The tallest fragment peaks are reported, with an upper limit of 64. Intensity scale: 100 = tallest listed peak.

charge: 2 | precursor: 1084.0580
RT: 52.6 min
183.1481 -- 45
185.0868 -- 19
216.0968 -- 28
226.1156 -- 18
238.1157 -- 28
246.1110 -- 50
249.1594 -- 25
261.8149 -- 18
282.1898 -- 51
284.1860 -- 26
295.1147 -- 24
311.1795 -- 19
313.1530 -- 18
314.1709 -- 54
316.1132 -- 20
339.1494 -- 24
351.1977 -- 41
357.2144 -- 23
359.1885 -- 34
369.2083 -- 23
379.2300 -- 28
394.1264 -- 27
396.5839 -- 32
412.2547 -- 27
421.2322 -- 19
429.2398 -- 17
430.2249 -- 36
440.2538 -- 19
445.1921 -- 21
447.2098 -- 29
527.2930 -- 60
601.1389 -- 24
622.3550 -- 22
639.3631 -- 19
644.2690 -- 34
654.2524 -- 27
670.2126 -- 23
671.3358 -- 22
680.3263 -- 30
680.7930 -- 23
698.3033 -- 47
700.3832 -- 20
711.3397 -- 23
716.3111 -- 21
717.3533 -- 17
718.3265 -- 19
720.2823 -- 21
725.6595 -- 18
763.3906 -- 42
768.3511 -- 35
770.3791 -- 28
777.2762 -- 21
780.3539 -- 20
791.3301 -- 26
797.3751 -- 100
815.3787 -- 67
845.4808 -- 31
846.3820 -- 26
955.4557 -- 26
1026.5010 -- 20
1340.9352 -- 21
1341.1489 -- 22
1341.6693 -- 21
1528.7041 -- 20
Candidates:
* TVGTPIASVPGSTNTGTVPGPEK [low]
Assigned peaks:
183.1481 -- 45 n/a
185.0868 -- 19 n/a
216.0968 -- 28 n/a
226.1156 -- 18 n/a
238.1157 -- 28 n/a
246.1110 -- 50 n/a
249.1594 -- 25 n/a
261.8149 -- 18 n/a
282.1898 -- 51 n/a
284.1860 -- 26 n/a
295.1147 -- 24 n/a
311.1795 -- 19 n/a
313.1530 -- 18 n/a
314.1709 -- 54 n/a
316.1132 -- 20 n/a
339.1494 -- 24 n/a
351.1977 -- 41 n/a
357.2144 -- 23 n/a
359.1885 -- 34 b4
369.2083 -- 23 n/a
379.2300 -- 28 n/a
394.1264 -- 27 n/a
396.5839 -- 32 n/a
412.2547 -- 27 n/a
421.2322 -- 19 n/a
429.2398 -- 17 n/a
430.2249 -- 36 y4
440.2538 -- 19 n/a
445.1921 -- 21 n/a
447.2098 -- 29 n/a
527.2930 -- 60 n/a
601.1389 -- 24 n/a
622.3550 -- 22 b7-H2O
639.3631 -- 19 n/a
644.2690 -- 34 n/a
654.2524 -- 27 n/a
670.2126 -- 23 n/a
671.3358 -- 22 y14^2
680.3263 -- 30 n/a
680.7930 -- 23 n/a
698.3033 -- 47 n/a
700.3832 -- 20 n/a
711.3397 -- 23 n/a
716.3111 -- 21 n/a
717.3533 -- 17 n/a
718.3265 -- 19 n/a
720.2823 -- 21 n/a
725.6595 -- 18 n/a
763.3906 -- 42 n/a
768.3511 -- 35 n/a
770.3791 -- 28 n/a
777.2762 -- 21 n/a
780.3539 -- 20 n/a
791.3301 -- 26 n/a
797.3751 -- 100 n/a
815.3787 -- 67 n/a
845.4808 -- 31 n/a
846.3820 -- 26 n/a
955.4557 -- 26 n/a
1026.5010 -- 20 n/a
1340.9352 -- 21 n/a
1341.1489 -- 22 n/a
1341.6693 -- 21 y14
1528.7041 -- 20 n/a

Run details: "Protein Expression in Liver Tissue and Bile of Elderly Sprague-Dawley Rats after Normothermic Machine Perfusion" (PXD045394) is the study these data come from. The sample originates from Rattus norvegicus. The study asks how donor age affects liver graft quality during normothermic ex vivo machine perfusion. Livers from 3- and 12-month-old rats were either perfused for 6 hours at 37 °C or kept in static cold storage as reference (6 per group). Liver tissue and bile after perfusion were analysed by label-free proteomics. The sample: strain: Sprague-Dawley; material: liver tissue. Digestion protease: trypsin. The spectra were recorded on impact II.